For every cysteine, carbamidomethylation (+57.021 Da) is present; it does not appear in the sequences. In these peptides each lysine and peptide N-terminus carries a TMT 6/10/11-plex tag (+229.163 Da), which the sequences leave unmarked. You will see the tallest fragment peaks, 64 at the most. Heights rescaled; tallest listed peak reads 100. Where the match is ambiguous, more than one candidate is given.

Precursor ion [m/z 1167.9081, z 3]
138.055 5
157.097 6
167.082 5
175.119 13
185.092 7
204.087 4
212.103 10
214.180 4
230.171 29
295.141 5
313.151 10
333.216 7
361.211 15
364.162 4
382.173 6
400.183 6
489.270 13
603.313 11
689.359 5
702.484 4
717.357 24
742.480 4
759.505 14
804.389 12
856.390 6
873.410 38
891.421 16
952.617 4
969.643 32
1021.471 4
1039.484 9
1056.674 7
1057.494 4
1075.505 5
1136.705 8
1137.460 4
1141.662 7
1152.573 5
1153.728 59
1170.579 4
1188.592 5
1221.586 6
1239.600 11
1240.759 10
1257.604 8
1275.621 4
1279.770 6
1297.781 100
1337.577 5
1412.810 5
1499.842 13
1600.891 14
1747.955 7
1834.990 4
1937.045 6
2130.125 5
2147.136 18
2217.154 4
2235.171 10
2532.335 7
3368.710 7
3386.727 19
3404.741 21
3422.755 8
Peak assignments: y1 at 175.119, y4 at 702.484, y5 at 759.505, y7 at 969.643, y8 at 1056.674, y9 at 1153.728, y10 at 1240.759, y11 at 1297.781, y12 at 1412.810, y13 at 1499.842, y14 at 1600.891, y15 at 1747.955, y16 at 1834.990, y19 at 2147.136, b1 at 361.211, b2 at 489.270, b3 at 603.313, b4 at 717.357, b5 at 804.389, b6 at 891.421, b8 at 1075.505, b9 at 1188.592, y5-NH3 at 742.480, y7-NH3 at 952.617, y9-NH3 at 1136.705, y11-H2O at 1279.770, y19-NH3 at 2130.125, b6-H2O at 873.410, b8-H2O at 1057.494, b9-H2O at 1170.579, b10-H2O at 1337.577, a1 at 333.216, a4 at 689.359, int SP-CO at 157.097, int SP-H2O at 167.082, int SP at 185.092, int PN at 212.103, int PNT-H2O at 295.141, int PNT at 313.151, int PNTS at 400.183, tag ion at 230.171
Best candidate: MQNNSSPSIS[Phospho]PNTSFTSDGSPSPLGGIKR (95%)
Mods: phosphorylation on S10
Formula: C139[13C]8H240N39[15N]2O53PS
Precursor error: +0.3 ppm
Share of listed intensity explained: 77%
Cleavages seen: 22 of 28
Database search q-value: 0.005
Organism: Homo sapiens
Observed mass: 3500.702 Da
Stretches of unproven order: P7-S8, P11-T13, P23-L24, G26-K28

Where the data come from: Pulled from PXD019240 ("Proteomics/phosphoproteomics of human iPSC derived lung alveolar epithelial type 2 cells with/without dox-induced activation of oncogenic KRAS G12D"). Sample species: Homo sapiens. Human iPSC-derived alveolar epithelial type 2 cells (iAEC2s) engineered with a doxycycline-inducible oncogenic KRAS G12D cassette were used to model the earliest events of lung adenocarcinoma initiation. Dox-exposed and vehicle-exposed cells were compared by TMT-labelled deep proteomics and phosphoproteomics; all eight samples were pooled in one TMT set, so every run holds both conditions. Sample details: strain: iPSC line with NKX2-1 GFP and SFTPC tdTomato reporters; material: iPSC-derived alveolar epithelial type 2 cells; genotype: doxycycline-inducible KRAS G12D in AAVS1; extract: phosphopeptide enrichment; tmt mix: doxycycline vs vehicle. The proteins had been digested by trypsin. The measurements were made on Q Exactive HF-X. Fragment m/z values are singly charged equivalents where a charge could be assigned, and as recorded otherwise.